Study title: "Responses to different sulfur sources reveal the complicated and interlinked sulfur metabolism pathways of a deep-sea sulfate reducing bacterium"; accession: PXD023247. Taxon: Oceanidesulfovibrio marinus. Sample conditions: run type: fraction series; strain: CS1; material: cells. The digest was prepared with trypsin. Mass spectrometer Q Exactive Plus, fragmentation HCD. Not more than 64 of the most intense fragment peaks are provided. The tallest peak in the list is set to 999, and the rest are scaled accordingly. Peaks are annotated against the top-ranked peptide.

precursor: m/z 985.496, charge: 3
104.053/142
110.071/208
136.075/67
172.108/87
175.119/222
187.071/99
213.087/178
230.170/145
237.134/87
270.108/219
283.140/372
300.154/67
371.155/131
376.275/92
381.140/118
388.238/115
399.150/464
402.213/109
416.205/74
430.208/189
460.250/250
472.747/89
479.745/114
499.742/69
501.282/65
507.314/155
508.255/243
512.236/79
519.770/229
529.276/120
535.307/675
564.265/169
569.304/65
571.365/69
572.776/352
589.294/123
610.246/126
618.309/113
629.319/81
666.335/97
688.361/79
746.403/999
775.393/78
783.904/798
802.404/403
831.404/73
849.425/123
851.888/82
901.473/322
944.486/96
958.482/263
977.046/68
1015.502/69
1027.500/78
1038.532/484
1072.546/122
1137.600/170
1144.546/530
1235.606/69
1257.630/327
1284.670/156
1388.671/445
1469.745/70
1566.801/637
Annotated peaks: 175.12 y1, 460.25 y4, 589.29 y5, 688.36 y6, 802.40 y7, 901.47 y8, 1038.53 y9, 519.77 y9^2, 1137.60 y10, 569.30 y10^2, 1284.67 y11, 1469.75 y13, 1566.80 y14, 783.90 y14^2, 849.43 y15^2, 388.24 b2, 535.31 b3, 746.40 b5, 958.48 b7, 1015.50 b8, 1144.55 b9, 1257.63 b10, 1388.67 b11, 1027.50 b17^2, 775.39 y14-NH3^2, 507.31 a3, 187.07 internal GE, 213.09 internal PD, 237.13 internal VH, 270.11 internal PDG, 283.14 internal PGQ, 300.15 internal GEL, 399.15 internal PDGE, 430.21 internal PGQF, 512.24 internal PDGEL, 529.28 internal PGQFV, 610.25 internal PNPDGE, 666.34 internal PGQFVH, 104.05 immonium M, 110.07 immonium H, 230.17 intact tag
Match: (+229.16)-GTFPNPDGELMPGQFVHVNVEGVER
Reliability: 99%
Mods: a TMT 6/10/11-plex tag on the N-terminus
Matched intensity: 80%
Residues whose order the peaks leave open: G1-T2, P4-N5, P6-D7, G13-Q14, G22-E24